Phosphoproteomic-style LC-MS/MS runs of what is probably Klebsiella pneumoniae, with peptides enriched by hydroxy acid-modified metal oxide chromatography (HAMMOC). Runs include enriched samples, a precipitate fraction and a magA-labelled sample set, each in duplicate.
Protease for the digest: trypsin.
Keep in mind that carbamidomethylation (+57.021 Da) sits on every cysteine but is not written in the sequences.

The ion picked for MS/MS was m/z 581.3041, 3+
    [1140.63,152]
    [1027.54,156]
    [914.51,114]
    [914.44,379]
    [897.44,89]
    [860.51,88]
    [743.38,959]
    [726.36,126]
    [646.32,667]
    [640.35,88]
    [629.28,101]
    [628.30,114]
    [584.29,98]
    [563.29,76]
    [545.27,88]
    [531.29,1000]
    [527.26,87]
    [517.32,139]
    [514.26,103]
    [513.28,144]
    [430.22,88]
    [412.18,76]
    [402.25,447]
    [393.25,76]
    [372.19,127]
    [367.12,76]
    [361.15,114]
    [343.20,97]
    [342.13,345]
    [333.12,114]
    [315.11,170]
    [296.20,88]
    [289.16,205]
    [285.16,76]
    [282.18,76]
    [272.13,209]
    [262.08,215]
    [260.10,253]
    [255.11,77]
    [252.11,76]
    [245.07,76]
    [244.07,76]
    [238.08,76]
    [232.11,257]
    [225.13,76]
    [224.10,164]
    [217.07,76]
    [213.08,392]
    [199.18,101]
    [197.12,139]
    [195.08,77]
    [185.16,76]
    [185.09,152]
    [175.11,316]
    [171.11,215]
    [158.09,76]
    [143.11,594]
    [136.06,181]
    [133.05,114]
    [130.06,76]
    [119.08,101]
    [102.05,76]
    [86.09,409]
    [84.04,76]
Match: GIATCVLLGNPDEINR, 99%
Mods: only the fixed ones; Chemical formula: C73H124N22O25S; Error: +4.4 ppm; Matched intensity: 76%; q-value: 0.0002; Precursor neutral mass: 1740.890 Da
Identified fragments:
86.09	L/I immonium
102.05	E immonium
133.05	C(cam) immonium
143.11	a2
158.09	y1-17
171.11	b2
175.11	y1
213.08	int PD
232.11	int CV-28
260.10	int CV
262.08	int TC
272.13	y2-17
285.16	int LGN
289.16	y2
315.11	int ATC-18
333.12	int ATC
342.13	int PDE
343.20	b4
361.15	int TCV
372.19	y6^2
402.25	y3
513.28	y4-18
514.26	y9^2
531.29	y4
584.29	b6-18
628.30	y5-18
629.28	y5-17
646.32	y5
726.36	y6-17
743.38	y6
897.44	y8-17
914.44	y8
1027.54	y9
1140.63	y10